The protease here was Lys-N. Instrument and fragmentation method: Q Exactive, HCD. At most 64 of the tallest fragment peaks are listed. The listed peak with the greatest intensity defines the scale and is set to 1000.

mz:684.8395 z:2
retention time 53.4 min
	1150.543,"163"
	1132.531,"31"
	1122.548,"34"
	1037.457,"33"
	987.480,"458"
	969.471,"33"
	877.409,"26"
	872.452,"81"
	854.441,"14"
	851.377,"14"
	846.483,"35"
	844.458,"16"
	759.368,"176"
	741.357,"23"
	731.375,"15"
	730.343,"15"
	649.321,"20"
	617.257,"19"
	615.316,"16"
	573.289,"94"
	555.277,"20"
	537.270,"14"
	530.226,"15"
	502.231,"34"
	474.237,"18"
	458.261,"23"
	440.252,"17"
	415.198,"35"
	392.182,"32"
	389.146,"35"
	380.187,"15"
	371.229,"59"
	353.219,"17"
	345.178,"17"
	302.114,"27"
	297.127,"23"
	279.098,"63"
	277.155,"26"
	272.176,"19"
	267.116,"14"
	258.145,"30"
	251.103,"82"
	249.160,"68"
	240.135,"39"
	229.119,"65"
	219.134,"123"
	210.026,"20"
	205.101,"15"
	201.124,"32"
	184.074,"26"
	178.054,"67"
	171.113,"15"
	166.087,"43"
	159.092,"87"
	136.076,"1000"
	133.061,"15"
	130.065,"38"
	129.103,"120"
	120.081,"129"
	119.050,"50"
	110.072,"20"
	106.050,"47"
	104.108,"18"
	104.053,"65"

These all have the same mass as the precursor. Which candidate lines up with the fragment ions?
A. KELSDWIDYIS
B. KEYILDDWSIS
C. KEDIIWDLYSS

Candidate A. Matches among the b and y ions: 11 for A, 4 for B and 2 for C.

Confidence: 99%
Peaks accounted for:
ion	m/z
imm Y	136.08
b8+	987.48
b6+	759.37
b9+	1150.54
y2+	219.13
b5+	573.29
imm W	159.09
int. DY-CO	251.10
b7+	872.45
int. YI-CO	249.16
int. ID	229.12
int. DY	279.10
b3+	371.23
y1+	106.05
b2-H2O+	240.14
int. DWI	415.20
int. SDW	389.15
int. LSDW	502.23
a9+	1122.55
b8-H2O+	969.47
int. IDY	392.18
y2-H2O+	201.12
b9-H2O+	1132.53
b2+	258.15
int. DW	302.11
int. YI	277.16
b6-H2O+	741.36
b4+	458.26
b5-H2O+	555.28
b4-H2O+	440.25
b3-H2O+	353.22
a7+	844.46
a6+	731.38
b6++	380.19
int. DWID	530.23
b7-H2O+	854.44